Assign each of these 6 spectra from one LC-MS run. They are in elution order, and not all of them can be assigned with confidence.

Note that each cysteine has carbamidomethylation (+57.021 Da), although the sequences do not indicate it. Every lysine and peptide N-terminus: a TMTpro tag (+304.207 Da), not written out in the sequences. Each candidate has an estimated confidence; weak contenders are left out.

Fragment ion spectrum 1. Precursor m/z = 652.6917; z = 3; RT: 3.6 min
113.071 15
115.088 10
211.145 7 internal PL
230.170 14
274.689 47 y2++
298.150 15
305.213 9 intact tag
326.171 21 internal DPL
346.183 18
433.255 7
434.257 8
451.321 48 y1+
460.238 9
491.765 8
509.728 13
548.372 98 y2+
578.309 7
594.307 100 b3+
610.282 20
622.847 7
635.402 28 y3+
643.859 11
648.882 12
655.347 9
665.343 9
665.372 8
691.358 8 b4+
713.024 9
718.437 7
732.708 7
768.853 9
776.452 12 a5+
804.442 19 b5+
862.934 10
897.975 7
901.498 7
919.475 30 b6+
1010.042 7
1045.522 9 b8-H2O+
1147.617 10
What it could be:
1) SSDPLDSGTRSPK picked at isotope +1 90%
Neutral mass: 1955.053 Da (M+1 peak)

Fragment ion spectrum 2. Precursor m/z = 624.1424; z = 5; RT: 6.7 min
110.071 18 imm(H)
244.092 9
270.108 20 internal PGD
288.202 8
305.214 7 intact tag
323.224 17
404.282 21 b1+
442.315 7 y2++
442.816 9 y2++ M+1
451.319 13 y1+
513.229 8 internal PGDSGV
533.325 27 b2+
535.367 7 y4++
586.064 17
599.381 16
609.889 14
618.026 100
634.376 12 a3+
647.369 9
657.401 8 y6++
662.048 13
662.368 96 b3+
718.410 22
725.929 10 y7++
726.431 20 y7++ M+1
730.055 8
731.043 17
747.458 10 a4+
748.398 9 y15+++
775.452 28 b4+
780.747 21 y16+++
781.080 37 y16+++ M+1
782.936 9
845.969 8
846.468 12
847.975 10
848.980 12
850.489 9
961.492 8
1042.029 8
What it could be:
1) VEELPGDSGVEFTHDESVKK picked at isotope +2 99%
Neutral mass: 3115.676 Da (M+2 peak)

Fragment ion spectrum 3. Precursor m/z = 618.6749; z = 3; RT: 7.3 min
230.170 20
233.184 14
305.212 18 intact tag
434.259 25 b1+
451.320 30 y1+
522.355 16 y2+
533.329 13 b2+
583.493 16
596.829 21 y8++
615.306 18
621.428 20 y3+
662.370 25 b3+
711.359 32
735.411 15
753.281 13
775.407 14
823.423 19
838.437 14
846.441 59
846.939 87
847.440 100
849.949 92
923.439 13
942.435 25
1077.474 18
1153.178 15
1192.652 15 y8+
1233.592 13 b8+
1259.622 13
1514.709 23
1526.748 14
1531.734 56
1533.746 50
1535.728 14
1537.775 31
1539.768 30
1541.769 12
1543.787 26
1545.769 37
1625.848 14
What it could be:
1) EVEIAYSDVAK, carrying a sodium ion in place of a proton (+21.982 Da) at an undetermined site 90%
Neutral mass: 1853.003 Da

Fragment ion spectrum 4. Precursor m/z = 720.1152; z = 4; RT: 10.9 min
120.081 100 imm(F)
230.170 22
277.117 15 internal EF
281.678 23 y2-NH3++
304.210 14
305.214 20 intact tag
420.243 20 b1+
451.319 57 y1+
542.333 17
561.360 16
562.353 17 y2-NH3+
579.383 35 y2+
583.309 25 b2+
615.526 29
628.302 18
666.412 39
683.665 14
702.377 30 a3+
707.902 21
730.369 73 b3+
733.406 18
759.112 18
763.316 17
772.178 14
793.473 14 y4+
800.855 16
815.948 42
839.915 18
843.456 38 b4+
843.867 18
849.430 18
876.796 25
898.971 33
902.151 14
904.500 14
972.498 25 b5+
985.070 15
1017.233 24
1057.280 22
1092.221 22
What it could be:
1) DYFLEFEGDPHCLRDVQK picked at isotope +1 80%
2) other 20%
Neutral mass: 2876.432 Da (M+1 peak)

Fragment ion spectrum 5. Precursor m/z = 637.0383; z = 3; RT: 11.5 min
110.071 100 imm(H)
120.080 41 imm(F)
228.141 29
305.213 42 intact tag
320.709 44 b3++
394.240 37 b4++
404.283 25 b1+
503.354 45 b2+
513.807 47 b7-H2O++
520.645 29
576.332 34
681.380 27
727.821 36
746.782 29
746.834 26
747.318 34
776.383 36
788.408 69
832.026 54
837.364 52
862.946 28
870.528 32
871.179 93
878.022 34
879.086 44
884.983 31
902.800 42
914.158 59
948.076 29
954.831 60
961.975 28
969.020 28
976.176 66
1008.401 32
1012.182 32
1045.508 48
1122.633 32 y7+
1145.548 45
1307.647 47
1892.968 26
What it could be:
1) VVHFLGSMKPW 40%
2) other 60%
Neutral mass: 1908.093 Da

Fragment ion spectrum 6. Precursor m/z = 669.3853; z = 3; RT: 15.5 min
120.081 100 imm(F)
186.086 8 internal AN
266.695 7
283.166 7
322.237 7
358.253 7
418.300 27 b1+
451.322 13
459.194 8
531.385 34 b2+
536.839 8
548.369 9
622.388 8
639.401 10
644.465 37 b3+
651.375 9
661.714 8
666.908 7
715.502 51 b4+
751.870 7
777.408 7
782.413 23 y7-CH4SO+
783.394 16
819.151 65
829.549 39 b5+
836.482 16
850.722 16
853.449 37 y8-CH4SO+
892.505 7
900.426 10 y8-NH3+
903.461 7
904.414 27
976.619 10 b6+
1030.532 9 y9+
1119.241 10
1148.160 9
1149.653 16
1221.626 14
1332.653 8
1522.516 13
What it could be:
1) ILLANFLAQT[Dehydrated]EALM[Oxidation]R 25%
2) ILLANFLAQTE[Dehydrated]ALM[Oxidation]R 10%
3) other 65%
Same sequence; the site is what is uncertain.
Neutral mass: 2005.134 Da

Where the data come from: Derived from Homo sapiens. Experimental condition: run type: fraction series; material: spinal cord tissue; extract: high-pH reversed-phase peptide fraction; fraction: 62. The digestion used trypsin. Tandem mass spectra were obtained on Orbitrap Astral by means of HCD fragmentation.